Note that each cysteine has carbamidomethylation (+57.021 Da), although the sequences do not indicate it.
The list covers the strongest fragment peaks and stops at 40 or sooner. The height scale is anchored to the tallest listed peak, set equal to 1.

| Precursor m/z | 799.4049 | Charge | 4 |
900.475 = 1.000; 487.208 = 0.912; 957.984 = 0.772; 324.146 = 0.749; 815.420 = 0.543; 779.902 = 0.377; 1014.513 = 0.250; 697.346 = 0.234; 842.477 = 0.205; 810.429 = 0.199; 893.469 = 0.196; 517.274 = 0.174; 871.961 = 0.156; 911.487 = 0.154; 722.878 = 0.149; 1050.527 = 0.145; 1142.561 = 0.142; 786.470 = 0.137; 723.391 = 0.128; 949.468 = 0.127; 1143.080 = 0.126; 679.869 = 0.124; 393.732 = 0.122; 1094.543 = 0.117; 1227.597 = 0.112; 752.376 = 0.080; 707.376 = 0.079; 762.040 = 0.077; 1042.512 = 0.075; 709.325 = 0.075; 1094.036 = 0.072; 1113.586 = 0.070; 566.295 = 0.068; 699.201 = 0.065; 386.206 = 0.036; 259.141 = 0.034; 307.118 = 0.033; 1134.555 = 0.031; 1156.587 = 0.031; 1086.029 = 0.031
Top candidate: WHYPLITPSGQN[Deamidated]GLANSLANSADRLPSGTR
Conf.: confident
Mods: deamidation on N12 | Molecular formula: C139H216N42O45 | Explained intensity: 83% | Bond coverage: 15 of 29 | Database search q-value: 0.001 | Residues whose order the peaks leave open: W1-H2, P4-L5, G10-Q11, S17-D23, R24-L25, P26-R30
Assignments: y18 2+ at 900.48; b3 at 487.21; y19 2+ at 957.98; b2 at 324.15; y16 2+ at 815.42; y15 2+ at 779.90; b5 at 697.35; b6 at 810.43; b7-H2O at 893.47; y5 at 517.27; y17 2+ at 871.96; b7 at 911.49; y14 2+ at 722.88; y21 2+ at 1050.53; y23 2+ at 1142.56; y7 at 786.47; y19-NH3 2+ at 949.47; y7 2+ at 393.73; y22 2+ iso1 at 1094.54; y12-NH3 at 1227.60; y23 3+ at 762.04; y10-NH3 at 1042.51; y22 2+ at 1094.04; LANS internal at 386.21; y5 2+ at 259.14; y11-NH3 at 1156.59

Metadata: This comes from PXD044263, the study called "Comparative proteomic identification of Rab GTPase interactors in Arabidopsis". The biological source of the sample is Arabidopsis thaliana. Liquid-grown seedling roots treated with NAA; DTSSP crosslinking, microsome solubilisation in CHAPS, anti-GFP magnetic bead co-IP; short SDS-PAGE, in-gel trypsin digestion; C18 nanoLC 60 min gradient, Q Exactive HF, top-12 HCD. Conditions of this sample: strain: Col-0; material: roots; treatment: naphthyl acetic acid; dose: 5 µM; time: 3 days after treatment (17 days growth); medium: 0.3x Murashige and Skoog, 1% sucrose, liquid; extract: anti-GFP co-immunoprecipitation of crosslinked microsomes. Enzyme: trypsin.